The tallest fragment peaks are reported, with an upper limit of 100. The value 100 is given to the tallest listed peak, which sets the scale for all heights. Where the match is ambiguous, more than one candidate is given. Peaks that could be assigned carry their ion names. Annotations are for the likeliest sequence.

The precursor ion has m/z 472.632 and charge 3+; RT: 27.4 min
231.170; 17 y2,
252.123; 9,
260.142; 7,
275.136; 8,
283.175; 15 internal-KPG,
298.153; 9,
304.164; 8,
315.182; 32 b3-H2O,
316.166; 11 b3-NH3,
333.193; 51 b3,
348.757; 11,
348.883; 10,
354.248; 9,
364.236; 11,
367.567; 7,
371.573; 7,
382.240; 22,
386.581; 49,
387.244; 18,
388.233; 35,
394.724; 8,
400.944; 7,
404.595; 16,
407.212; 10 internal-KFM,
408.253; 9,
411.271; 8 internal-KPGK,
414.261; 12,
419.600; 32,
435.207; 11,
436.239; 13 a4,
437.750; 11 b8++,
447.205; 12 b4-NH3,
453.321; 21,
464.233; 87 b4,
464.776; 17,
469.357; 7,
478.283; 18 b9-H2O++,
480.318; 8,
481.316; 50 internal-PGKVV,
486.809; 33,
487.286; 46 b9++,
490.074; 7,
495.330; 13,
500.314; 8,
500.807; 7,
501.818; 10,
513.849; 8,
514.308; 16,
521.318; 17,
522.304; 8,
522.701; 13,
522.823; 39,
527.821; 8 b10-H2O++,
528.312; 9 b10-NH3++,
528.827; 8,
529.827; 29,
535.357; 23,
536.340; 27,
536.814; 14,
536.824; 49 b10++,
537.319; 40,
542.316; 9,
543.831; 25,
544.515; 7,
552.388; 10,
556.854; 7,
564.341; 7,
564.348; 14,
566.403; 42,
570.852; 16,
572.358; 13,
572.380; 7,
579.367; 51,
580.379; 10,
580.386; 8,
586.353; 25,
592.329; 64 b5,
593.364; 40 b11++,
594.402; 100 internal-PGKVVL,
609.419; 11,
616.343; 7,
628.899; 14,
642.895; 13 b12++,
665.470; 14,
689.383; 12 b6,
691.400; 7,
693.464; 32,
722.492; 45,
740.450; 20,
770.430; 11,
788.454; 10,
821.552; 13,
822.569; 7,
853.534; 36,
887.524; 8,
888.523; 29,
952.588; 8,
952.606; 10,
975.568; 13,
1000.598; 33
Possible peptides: {"GKFMKPGKVVLVL": 0.99}
Modifications: none | Chemical formula: C68H118N16O14S | Monoisotopic mass: 1414.8734 Da | Backbone bonds with an ion: 9 of 12 | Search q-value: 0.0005 | Protein match: Large ribosomal subunit protein eL27 (Rpl27, P61358) | Residues: 2-14 | Protein's organism: Mus musculus | Observed mass: 1414.874 Da | Order not fixed by the main ion series: G1-F3, G7-K8

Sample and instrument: The biological material was derived from Mus musculus. The sample: material: kidney; extract: endogenous peptide extract. The peptides went into the measurement without being digested by a protease. Acquired on timsTOF HT.